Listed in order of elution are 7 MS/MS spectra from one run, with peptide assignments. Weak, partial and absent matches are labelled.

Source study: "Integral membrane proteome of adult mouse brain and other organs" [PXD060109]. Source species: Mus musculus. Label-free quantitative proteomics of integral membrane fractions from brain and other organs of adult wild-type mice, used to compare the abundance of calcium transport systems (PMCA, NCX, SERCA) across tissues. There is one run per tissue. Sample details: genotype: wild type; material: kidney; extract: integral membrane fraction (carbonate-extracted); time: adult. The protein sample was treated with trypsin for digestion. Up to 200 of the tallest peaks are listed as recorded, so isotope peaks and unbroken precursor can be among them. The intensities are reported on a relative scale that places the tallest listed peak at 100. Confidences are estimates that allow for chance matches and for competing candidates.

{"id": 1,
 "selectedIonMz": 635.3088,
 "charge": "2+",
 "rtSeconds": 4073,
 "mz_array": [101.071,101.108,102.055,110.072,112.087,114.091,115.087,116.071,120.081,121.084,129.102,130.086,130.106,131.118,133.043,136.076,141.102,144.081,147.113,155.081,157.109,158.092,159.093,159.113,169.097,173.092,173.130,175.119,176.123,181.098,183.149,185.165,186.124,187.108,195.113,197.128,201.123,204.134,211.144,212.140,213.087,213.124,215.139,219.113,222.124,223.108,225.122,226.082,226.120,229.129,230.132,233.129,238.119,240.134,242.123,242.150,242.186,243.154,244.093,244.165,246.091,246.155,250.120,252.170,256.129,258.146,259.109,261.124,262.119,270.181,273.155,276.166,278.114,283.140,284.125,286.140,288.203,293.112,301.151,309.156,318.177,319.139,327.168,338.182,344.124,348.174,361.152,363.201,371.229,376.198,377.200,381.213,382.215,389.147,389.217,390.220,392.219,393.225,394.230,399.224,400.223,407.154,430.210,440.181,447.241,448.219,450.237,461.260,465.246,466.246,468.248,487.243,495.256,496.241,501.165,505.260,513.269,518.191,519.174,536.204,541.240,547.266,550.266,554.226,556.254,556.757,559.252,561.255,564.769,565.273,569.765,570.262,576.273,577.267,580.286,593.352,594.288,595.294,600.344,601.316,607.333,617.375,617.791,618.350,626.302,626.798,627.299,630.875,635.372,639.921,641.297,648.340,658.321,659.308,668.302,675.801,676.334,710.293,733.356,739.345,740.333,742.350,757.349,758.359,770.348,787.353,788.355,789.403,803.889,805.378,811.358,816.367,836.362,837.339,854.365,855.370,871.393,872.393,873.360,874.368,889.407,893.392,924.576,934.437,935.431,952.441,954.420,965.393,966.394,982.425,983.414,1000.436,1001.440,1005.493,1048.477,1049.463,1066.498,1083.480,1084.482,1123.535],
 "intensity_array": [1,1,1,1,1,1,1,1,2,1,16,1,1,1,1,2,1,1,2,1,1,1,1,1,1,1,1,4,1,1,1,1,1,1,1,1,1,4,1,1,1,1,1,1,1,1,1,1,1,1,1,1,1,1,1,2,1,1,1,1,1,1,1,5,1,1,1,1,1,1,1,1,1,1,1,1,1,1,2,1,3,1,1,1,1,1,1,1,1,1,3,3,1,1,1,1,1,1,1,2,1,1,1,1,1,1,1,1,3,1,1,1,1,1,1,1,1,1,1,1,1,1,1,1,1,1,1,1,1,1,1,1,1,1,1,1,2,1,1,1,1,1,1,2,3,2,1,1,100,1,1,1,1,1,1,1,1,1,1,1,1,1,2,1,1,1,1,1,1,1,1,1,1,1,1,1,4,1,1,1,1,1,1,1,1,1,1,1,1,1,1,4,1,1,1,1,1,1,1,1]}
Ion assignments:
101.108 → imm K
102.055 → imm E
114.091 → a1
120.081 → imm F
121.084 → imm F+i
129.102 → y1-H2O
130.086 → y1-NH3
130.106 → y1-H2O+i
136.076 → imm Y
147.113 → y1
186.124 → y2-H2O
187.108 → y2-NH3
204.134 → y2
226.082 → internal-EN-H2O
240.134 → internal-KE-H2O
242.186 → a2
244.093 → internal-EN
250.120 → internal-NY-CO
252.170 → b2-H2O
258.146 → internal-KE
262.119 → internal-FN
270.181 → b2
278.114 → internal-NY
293.112 → internal-YE
301.151 → y3-NH3
318.177 → y3
319.139 → internal-FNG
371.229 → a3
381.213 → b3-H2O
382.215 → b3-H2O+i
389.147 → internal-ENY-H2O
399.224 → b3
407.154 → internal-ENY
440.181 → internal-YEF
448.219 → y4-NH3
465.246 → y4
466.246 → y4+i
495.256 → b4-H2O
496.241 → b4-NH3
513.269 → b4
554.226 → internal-NYEF
556.254 → y9-NH3²⁺
556.757 → y9-NH3²⁺+i
564.769 → y9²⁺
565.273 → y9²⁺+i
576.273 → y5-H2O
577.267 → y5-NH3
594.288 → y5
595.294 → y5+i
626.302 → precursor-H2O²⁺
626.798 → precursor-H2O²⁺+i
627.299 → precursor-H2O²⁺+2i
648.340 → a5
658.321 → b5-H2O
659.308 → b5-NH3
676.334 → b5
739.345 → y6-H2O
757.349 → y6
758.359 → y6+i
805.378 → b6
854.365 → y7-NH3
855.370 → y7-NH3+i
871.393 → y7
872.393 → y7+i
934.437 → b7-H2O
952.441 → b7
982.425 → y8-H2O
983.414 → y8-NH3
1000.436 → y8
1001.440 → y8+i
1048.477 → b8-H2O
1049.463 → b8-NH3
First choice: (fo)-IKENYEFNGK (90%)
Elemental formula: C57H84N14O19
Order not shown by the fragments: none

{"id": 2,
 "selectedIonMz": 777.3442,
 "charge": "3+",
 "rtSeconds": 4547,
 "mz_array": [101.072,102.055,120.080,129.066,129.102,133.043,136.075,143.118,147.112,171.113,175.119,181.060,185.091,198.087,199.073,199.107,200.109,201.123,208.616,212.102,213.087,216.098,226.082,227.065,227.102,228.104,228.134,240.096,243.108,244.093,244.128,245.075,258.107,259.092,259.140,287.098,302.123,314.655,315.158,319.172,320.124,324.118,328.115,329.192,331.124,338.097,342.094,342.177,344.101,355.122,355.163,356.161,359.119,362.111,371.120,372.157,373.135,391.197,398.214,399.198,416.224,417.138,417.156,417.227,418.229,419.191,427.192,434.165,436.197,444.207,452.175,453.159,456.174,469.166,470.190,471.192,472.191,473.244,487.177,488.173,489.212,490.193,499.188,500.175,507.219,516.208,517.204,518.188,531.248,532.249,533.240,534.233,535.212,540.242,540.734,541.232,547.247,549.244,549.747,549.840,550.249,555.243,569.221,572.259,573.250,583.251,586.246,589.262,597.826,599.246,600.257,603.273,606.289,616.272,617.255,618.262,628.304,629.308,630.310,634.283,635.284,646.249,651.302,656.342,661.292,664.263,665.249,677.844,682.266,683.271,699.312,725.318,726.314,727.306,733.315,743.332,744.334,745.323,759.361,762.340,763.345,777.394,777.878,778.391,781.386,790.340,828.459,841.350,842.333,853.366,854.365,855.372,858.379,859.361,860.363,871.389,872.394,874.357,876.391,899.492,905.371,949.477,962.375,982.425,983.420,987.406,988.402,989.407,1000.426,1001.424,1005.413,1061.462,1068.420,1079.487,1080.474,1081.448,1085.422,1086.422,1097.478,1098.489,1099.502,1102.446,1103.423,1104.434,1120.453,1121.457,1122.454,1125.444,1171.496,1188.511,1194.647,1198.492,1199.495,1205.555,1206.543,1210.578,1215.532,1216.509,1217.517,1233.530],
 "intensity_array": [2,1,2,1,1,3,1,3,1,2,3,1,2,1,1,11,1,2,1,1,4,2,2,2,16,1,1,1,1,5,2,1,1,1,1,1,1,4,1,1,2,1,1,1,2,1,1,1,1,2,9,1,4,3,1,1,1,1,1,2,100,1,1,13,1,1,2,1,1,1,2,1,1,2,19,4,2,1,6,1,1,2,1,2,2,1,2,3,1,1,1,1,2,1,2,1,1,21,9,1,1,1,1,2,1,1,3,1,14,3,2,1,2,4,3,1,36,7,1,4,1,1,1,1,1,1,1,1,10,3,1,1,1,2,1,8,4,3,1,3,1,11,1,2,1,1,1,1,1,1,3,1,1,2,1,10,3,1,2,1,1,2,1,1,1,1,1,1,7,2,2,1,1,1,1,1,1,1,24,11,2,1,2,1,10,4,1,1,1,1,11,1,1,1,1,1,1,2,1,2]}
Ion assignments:
101.072 → imm Q
102.055 → imm E
120.080 → imm F
175.119 → y1
185.091 → internal-DP-CO
198.087 → b2-H2O
199.073 → b2-NH3
199.107 → internal-PE-CO
200.109 → internal-PE-CO+i
208.616 → y4²⁺
213.087 → internal-DP
216.098 → b2
226.082 → internal-NE-H2O
227.065 → internal-ED-H2O
227.102 → internal-PE
228.104 → internal-PE+i
228.134 → internal-VQ
240.096 → internal-EQ-H2O
243.108 → internal-QN
244.093 → internal-NE
245.075 → internal-ED
258.107 → internal-EQ
287.098 → internal-NN(deam)G
314.655 → y6²⁺
315.158 → y6²⁺+i
319.172 → y3
320.124 → internal-N(deam)GF
328.115 → internal-DPD
331.124 → b3
342.177 → internal-VQN
355.122 → internal-EQD-H2O
355.163 → internal-PEQ
359.119 → internal-NED
371.120 → b4-NH3
373.135 → internal-EQD
398.214 → y4-H2O
399.198 → y4-NH3
416.224 → y4
417.227 → y4+i
418.229 → y4+2i
419.191 → internal-N(deam)GFV
427.192 → y8-H2O²⁺
434.165 → internal-NN(deam)GF
436.197 → y8²⁺
456.174 → internal-QDPD
470.190 → internal-PEQD
471.192 → internal-PEQD+i
472.191 → internal-PEQD+2i
487.177 → internal-QNED
507.219 → a5
517.204 → b5-H2O
518.188 → b5-NH3
531.248 → y5
532.249 → y5+i
535.212 → b5
540.242 → y10-H2O²⁺
540.734 → y10-NH3²⁺
541.232 → y10-NH3²⁺+i
549.244 → y10²⁺
549.747 → y10²⁺+i
550.249 → y10²⁺+2i
606.289 → a6
616.272 → b6-H2O
617.255 → b6-NH3
618.262 → b6-NH3+i
628.304 → y6
629.308 → y6+i
630.310 → y6+2i
634.283 → b6
635.284 → b6+i
682.266 → internal-PEQDPD
683.271 → internal-PEQDPD+i
725.318 → y7-H2O
726.314 → y7-NH3
743.332 → y7
744.334 → y7+i
745.323 → b7-NH3
762.340 → b7
763.345 → b7+i
853.366 → y8-H2O
854.365 → y8-NH3
855.372 → y8-NH3+i
858.379 → b8-H2O
859.361 → b8-NH3
860.363 → b8-NH3+i
871.389 → y8
872.394 → y8+i
876.391 → b8
982.425 → y9-H2O
983.420 → y9-H2O+i
987.406 → b9-H2O
988.402 → b9-NH3
989.407 → b9-NH3+i
1000.426 → y9
1001.424 → y9+i
1005.413 → b9
1079.487 → y10-H2O
1097.478 → y10
1098.489 → y10+i
1102.446 → b10-H2O
1103.423 → b10-NH3
1104.434 → b10-NH3+i
1120.453 → b10
1121.457 → b10+i
1122.454 → b10+2i
1210.578 → y11
1215.532 → b11-H2O
1216.509 → b11-NH3
1217.517 → b11-NH3+i
1233.530 → b11
First choice: TNN(deam)GFVQNEDIPEQDPDPGSR (95%)
Elemental formula: C96H144N28O40
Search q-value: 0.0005
Order not shown by the fragments: T1-N2, G4-F5, G19-S20

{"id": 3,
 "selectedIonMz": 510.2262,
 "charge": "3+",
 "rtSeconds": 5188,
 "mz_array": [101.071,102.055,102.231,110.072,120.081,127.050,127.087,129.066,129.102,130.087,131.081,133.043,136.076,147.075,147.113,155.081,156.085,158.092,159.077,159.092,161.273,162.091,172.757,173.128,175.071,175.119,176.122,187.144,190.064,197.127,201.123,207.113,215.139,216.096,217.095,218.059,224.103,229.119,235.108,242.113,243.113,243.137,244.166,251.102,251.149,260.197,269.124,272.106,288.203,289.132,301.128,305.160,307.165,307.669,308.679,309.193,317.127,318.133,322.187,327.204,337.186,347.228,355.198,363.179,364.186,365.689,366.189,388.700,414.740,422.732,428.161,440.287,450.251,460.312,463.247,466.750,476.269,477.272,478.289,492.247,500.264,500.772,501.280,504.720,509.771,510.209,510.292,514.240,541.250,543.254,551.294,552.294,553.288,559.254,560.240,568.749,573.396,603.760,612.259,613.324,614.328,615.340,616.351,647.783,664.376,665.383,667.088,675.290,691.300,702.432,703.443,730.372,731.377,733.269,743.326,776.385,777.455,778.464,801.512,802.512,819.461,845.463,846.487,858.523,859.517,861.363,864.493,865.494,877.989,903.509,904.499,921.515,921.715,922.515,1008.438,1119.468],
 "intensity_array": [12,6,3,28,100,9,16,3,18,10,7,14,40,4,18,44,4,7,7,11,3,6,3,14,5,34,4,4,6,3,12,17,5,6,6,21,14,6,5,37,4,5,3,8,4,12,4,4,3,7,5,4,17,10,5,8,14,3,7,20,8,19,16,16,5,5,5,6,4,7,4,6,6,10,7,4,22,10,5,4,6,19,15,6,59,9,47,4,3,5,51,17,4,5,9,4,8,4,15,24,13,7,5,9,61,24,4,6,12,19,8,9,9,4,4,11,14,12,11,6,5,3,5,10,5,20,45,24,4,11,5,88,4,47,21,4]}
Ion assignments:
101.071 → imm Q
120.081 → imm F
129.102 → y1-H2O
130.087 → y1-NH3
133.043 → imm C(cam)
147.113 → y1
159.092 → imm W
207.113 → a2
217.095 → b2-H2O
235.108 → b2
463.247 → y3
504.720 → y7²⁺
560.240 → y8-NH3²⁺
568.749 → y8²⁺
603.760 → y9-NH3²⁺
612.259 → y9²⁺
647.783 → y10²⁺
675.290 → y5
691.300 → y11²⁺
861.363 → y6
1008.438 → y7
1119.468 → y8-NH3
First choice: FSASQFWD(-h2o)DC(cam)RK (35%) or FSASQFWDD(-h2o)C(cam)RK (35%)
The site of the modification is ambiguous.

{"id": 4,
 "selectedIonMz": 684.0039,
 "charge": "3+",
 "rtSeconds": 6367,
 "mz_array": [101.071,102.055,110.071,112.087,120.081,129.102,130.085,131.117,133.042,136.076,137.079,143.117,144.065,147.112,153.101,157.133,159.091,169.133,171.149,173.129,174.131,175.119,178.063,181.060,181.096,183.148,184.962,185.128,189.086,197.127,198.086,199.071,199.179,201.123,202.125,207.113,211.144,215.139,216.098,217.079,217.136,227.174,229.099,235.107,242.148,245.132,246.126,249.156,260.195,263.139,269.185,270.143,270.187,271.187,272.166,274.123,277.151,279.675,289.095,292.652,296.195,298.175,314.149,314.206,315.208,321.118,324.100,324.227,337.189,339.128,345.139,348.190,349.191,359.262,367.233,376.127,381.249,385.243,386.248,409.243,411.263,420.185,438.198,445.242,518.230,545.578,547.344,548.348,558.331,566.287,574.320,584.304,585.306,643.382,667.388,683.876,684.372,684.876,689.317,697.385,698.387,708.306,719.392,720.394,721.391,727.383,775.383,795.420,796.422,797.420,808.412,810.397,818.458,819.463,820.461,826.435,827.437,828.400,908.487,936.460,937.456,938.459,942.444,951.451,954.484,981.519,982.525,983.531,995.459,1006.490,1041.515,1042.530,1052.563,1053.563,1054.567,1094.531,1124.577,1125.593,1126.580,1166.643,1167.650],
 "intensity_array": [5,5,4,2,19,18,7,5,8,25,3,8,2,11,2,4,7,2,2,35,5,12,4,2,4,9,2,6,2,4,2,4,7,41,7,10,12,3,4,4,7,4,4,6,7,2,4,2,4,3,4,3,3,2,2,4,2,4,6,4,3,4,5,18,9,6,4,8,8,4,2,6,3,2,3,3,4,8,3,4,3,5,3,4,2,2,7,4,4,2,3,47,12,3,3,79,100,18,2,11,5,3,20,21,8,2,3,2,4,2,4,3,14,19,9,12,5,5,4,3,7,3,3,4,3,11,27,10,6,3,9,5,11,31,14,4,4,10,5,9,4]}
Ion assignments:
101.071 → imm Q
102.055 → imm E
120.081 → imm F
129.102 → y1-H2O
130.085 → y1-NH3
133.042 → imm C(cam)
136.076 → imm Y
137.079 → imm Y+i
147.112 → y1
207.113 → a2
235.107 → b2
292.652 → y6²⁺
298.175 → internal-SPL
314.149 → b3-H2O
324.227 → internal-PLL
339.128 → internal-PN(-nh3)GS
345.139 → internal-SQE
376.127 → internal-C(cam)QS
438.198 → internal-PN(-nh3)GSV
445.242 → b4
558.331 → b5
566.287 → y6-H2O
584.304 → y6
585.306 → y6+i
697.385 → y7
698.387 → y7+i
775.383 → internal-PLLYC(cam)Q
808.412 → y8-H2O
826.435 → y8
827.437 → y8+i
937.456 → y9-NH3
938.459 → y9-NH3+i
954.484 → y9
1041.515 → y10
First choice: FSPLLYC(cam)QSQELPN(-nh3)GSVK (65%)

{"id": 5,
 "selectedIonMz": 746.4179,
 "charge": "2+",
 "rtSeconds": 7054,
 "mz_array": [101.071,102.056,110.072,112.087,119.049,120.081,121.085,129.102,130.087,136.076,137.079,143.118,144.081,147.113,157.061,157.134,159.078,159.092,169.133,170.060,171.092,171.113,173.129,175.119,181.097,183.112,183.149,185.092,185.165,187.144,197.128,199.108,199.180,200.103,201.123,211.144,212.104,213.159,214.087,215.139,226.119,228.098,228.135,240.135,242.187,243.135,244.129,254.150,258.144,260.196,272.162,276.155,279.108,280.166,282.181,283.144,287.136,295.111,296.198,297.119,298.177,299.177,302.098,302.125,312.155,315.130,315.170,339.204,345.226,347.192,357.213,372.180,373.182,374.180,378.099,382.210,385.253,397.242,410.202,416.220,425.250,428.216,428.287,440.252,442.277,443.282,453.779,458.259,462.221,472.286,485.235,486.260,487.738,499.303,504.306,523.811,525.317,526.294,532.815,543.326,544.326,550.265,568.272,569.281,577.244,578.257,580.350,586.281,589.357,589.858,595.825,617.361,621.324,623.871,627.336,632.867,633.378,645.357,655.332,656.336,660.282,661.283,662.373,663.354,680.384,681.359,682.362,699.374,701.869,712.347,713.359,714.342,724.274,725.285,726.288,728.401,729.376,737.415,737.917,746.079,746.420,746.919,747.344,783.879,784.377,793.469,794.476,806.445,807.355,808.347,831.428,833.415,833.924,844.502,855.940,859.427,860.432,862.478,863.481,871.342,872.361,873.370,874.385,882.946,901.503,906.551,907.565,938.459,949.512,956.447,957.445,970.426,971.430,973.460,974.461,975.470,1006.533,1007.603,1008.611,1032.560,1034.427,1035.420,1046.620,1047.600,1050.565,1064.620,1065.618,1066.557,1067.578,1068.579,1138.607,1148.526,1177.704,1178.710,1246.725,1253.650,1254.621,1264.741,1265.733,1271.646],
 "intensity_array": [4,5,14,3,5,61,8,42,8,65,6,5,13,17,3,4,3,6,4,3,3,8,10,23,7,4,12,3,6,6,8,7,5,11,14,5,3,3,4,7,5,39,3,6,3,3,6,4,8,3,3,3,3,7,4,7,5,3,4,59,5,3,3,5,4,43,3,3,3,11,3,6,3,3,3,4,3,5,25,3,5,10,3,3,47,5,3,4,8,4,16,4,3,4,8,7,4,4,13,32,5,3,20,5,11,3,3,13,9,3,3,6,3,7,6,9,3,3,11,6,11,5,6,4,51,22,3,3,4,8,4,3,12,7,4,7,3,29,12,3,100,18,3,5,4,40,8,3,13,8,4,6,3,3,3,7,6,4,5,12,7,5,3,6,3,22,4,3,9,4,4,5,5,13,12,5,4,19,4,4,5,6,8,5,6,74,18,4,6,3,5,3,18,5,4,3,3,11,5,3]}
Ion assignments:
110.072 → imm H
112.087 → imm R-NH3
143.118 → internal-LG-CO
157.061 → b2
159.078 → internal-AS
171.113 → internal-LG
173.129 → internal-SL-CO
175.119 → y1
181.097 → internal-TP-H2O
183.112 → internal-SL-H2O
187.144 → internal-TL-CO
197.128 → internal-TL-H2O
199.108 → internal-TP
200.103 → a3
201.123 → internal-SL
215.139 → internal-TL
228.098 → b3
240.135 → internal-SLG-H2O
254.150 → internal-ASL-H2O
258.144 → internal-SLG
272.162 → internal-ASL
287.136 → a4
297.119 → b4-H2O
315.130 → b4
345.226 → y3
397.242 → y7²⁺
410.202 → b5-H2O
425.250 → y4-NH3
428.216 → b5
442.277 → y4
443.282 → y4+i
453.779 → y8²⁺
485.235 → b6
504.306 → y9²⁺
523.811 → y10-H2O²⁺
525.317 → y5-H2O
526.294 → y5-NH3
532.815 → y10²⁺
543.326 → y5
544.326 → y5+i
568.272 → b7-H2O
569.281 → b7-H2O+i
580.350 → y11-H2O²⁺
586.281 → b7
589.357 → y11²⁺
589.858 → y11²⁺+i
623.871 → y12-H2O²⁺
632.867 → y12²⁺
662.373 → y6-H2O
663.354 → y6-NH3
680.384 → y6
681.359 → b8-H2O
682.362 → b8-H2O+i
699.374 → b8
737.415 → precursor-H2O²⁺
737.917 → precursor-H2O²⁺+i
746.420 → precursor²⁺
746.919 → precursor²⁺+i
793.469 → y7
794.476 → y7+i
906.551 → y8
949.512 → b10
1007.603 → y9
1008.611 → y9+i
1046.620 → y10-H2O
1047.600 → y10-NH3
1050.565 → b11
1064.620 → y10
1065.618 → y10+i
1177.704 → y11
1178.710 → y11+i
1246.725 → y12-H2O
1264.741 → y12
First choice: (fo)-AGASLGTLLHTPGLR (90%)
Elemental formula: C65H110N20O20
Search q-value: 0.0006
Order not shown by the fragments: A1-G2, G13-L14

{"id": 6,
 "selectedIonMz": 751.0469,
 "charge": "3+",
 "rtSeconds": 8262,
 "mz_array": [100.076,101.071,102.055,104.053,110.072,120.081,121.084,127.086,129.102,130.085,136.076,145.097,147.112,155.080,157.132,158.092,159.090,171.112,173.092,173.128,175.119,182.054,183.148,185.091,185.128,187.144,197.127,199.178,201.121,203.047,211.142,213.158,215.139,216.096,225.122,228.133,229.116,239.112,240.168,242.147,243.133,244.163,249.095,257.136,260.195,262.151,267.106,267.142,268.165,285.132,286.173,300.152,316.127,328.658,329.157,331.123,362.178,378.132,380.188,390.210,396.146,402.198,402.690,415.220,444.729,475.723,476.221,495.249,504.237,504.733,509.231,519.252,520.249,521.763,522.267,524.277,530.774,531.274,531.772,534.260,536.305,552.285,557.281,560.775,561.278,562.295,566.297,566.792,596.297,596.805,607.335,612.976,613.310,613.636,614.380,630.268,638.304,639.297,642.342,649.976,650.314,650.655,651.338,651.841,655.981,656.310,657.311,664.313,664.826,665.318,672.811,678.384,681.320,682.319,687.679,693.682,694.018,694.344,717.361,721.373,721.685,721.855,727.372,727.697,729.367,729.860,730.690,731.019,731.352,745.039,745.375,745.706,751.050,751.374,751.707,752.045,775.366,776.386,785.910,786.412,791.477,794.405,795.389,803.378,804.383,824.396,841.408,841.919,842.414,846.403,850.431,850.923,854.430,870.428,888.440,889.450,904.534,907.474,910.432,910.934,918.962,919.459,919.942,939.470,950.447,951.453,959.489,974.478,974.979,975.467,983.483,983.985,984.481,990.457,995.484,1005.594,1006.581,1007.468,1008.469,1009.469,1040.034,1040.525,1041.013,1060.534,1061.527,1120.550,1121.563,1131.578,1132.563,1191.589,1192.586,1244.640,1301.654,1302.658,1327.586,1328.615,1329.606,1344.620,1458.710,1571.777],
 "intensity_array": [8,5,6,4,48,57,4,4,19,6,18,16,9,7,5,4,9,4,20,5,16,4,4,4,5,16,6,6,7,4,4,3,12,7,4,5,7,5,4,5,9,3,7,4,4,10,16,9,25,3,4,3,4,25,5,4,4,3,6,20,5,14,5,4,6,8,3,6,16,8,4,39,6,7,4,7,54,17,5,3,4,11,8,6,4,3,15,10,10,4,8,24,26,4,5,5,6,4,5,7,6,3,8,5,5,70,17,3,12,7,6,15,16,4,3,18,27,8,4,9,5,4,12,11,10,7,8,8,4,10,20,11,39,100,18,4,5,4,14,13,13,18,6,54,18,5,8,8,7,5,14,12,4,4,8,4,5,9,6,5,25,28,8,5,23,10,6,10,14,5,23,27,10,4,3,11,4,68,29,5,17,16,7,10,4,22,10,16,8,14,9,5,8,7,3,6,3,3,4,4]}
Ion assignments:
101.071 → imm Q
102.055 → imm E
110.072 → imm H
120.081 → imm F
121.084 → imm F+i
145.097 → a2
155.080 → b2-H2O
157.132 → internal-AL-CO
158.092 → y1-NH3
171.112 → internal-LG
173.092 → b2
175.119 → y1
185.128 → internal-AL
187.144 → internal-TI-CO
197.127 → internal-TI-H2O
215.139 → internal-TI
216.096 → internal-QS
225.122 → internal-IE-H2O
239.112 → internal-EH-CO
243.133 → internal-IE
262.151 → y2
267.106 → internal-EH
267.142 → internal-LH(ox)
268.165 → b3-H2O
285.132 → internal-FH
286.173 → b3
328.658 → y5²⁺
329.157 → y5²⁺+i
390.210 → y3
402.198 → y6²⁺
415.220 → b4
475.723 → y7²⁺
476.221 → y7²⁺+i
504.237 → y8²⁺
509.231 → internal-IEHE
519.252 → y4
521.763 → b9-H2O²⁺
522.267 → b9-H2O²⁺+i
530.774 → b9²⁺
531.274 → b9²⁺+i
531.772 → b9²⁺+2i
534.260 → b5-H2O
552.285 → b5
557.281 → b10-H2O²⁺
560.775 → y9²⁺
561.278 → y9²⁺+i
566.297 → b10²⁺
596.297 → y10²⁺
638.304 → y5-H2O
642.342 → b12-H2O²⁺
651.338 → b12²⁺
651.841 → b12²⁺+i
656.310 → y5
657.311 → y5+i
664.313 → y11-NH3²⁺
681.320 → b6
682.319 → b6+i
693.682 → y17³⁺
694.018 → y17³⁺+i
727.372 → y18³⁺
729.367 → y12²⁺
745.039 → precursor-H2O³⁺
745.375 → precursor-NH3³⁺
745.706 → precursor-NH3³⁺+i
751.050 → precursor³⁺
776.386 → b7-H2O
785.910 → y13²⁺
786.412 → y13²⁺+i
794.405 → b7
803.378 → y6
804.383 → y6+i
850.431 → y14²⁺
918.962 → y15²⁺
919.459 → y15²⁺+i
950.447 → y7
951.453 → y7+i
974.478 → y16-H2O²⁺
974.979 → y16-NH3²⁺
983.483 → y16²⁺
983.985 → y16²⁺+i
984.481 → y16²⁺+2i
995.484 → b17²⁺
1007.468 → y8
1008.469 → y8+i
1009.469 → y8+2i
1040.034 → y17²⁺
1060.534 → b9
1120.550 → y9
1121.563 → y9+i
1131.578 → b10
1191.589 → y10
1192.586 → y10+i
First choice: ATIEHEILH(ox)ALGFFHEQSR (70%)

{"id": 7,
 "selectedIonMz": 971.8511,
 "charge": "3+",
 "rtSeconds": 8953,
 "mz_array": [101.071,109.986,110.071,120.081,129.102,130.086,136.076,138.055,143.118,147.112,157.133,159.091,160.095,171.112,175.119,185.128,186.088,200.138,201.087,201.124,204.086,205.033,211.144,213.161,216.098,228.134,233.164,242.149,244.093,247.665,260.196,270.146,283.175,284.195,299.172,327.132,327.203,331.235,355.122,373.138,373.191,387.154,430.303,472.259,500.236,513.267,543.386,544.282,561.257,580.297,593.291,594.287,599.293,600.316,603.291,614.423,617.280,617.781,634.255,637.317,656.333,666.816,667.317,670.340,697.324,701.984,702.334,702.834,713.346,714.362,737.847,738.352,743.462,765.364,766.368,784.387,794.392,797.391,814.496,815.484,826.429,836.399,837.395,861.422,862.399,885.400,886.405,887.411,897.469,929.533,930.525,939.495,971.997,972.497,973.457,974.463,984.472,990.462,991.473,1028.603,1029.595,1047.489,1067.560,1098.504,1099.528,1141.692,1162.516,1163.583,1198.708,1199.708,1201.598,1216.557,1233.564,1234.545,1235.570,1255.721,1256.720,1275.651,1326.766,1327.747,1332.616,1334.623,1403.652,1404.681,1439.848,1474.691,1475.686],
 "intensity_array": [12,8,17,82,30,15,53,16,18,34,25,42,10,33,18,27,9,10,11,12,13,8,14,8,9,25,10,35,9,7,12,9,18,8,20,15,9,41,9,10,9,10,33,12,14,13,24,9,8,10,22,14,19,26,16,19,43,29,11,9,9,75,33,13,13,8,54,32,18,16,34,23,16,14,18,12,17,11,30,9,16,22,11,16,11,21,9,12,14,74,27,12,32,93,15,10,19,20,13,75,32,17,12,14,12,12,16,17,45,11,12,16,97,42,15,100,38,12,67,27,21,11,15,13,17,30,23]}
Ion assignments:
101.071 → imm Q
120.081 → imm F
129.102 → y1-H2O
130.086 → y1-NH3
143.118 → a2
147.112 → y1
157.133 → internal-AI-CO
171.112 → b2
185.128 → internal-AI
186.088 → internal-AGG
200.138 → a3
201.087 → internal-AE
213.161 → internal-LV
228.134 → b3
242.149 → internal-LQ
244.093 → internal-GN(deam)A
260.196 → y2
284.195 → internal-ALV
299.172 → internal-IAGG
327.203 → internal-AAIA
331.235 → y3
373.191 → internal-MLQ
430.303 → y4
472.259 → b5
543.386 → y5
600.316 → b6
614.423 → y6
697.324 → b7-NH3
714.362 → b7
743.462 → y7
814.496 → y8
861.422 → b8
929.533 → y9
973.457 → b9-NH3
974.463 → b9-NH3+i
990.462 → b9
991.473 → b9+i
1028.603 → y10
1047.489 → b10
1141.692 → y11
1162.516 → b11
1198.708 → y12
1199.708 → y12+i
1233.564 → b12
1255.721 → y13
1256.720 → y13+i
1326.766 → y14
1332.616 → b13
1403.652 → b14
1439.848 → y15
1474.691 → b15
1475.686 → b15+i
First choice: VAGMLQNFEGN(deam)AVAAIAGGLVDAEALVALK (98%)
Elemental formula: C129H213N33O41S
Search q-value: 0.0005
Order not shown by the fragments: V1-A2, M4-L5